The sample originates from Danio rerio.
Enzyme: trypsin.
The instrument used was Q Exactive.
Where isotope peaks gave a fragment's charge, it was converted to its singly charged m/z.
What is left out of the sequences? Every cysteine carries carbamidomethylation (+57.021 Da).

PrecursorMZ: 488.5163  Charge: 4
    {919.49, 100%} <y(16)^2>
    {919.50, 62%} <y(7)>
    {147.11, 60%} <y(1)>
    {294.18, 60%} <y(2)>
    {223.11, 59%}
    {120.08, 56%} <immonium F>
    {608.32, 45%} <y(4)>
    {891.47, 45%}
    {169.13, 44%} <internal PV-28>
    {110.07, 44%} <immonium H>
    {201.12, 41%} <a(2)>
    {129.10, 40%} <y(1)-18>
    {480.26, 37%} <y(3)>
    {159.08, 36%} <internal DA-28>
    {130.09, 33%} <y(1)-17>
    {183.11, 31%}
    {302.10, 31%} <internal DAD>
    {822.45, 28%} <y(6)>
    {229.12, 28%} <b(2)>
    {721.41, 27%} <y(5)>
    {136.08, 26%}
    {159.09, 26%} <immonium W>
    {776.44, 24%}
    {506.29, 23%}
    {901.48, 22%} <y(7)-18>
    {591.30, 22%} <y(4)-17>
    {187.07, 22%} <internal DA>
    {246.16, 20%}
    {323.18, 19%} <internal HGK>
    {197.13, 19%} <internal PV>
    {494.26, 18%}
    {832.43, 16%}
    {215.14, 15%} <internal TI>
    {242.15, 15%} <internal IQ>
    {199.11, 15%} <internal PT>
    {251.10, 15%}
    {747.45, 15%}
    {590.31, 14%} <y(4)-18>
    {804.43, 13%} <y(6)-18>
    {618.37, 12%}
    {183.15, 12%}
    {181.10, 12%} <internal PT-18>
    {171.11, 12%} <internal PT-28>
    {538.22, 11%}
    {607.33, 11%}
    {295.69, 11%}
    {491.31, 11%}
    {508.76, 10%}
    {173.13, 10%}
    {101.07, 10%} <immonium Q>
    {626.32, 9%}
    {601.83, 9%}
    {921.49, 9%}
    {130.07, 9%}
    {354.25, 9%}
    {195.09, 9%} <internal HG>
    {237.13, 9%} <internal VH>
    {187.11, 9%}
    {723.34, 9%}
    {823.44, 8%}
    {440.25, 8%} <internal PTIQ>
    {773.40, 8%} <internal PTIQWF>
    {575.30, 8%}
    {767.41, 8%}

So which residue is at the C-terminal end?
Lysine, written K.

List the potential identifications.
1. LDADVHGKPVPTIQWFK, near certain, 99%

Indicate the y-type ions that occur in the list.
y1, y2, y3, y4, y5, y6, y7 and y16.

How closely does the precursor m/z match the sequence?
Calculated m/z: 488.5164; error: -0.1 ppm.

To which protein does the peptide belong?
Titin isoform X1 (ttn.1, A0AC58GHJ4), residues 17989 to 18005.

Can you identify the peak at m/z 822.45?
m/z 822.45 is identified as y(6), representing the last 6 residues (TIQWFK), charge 1+.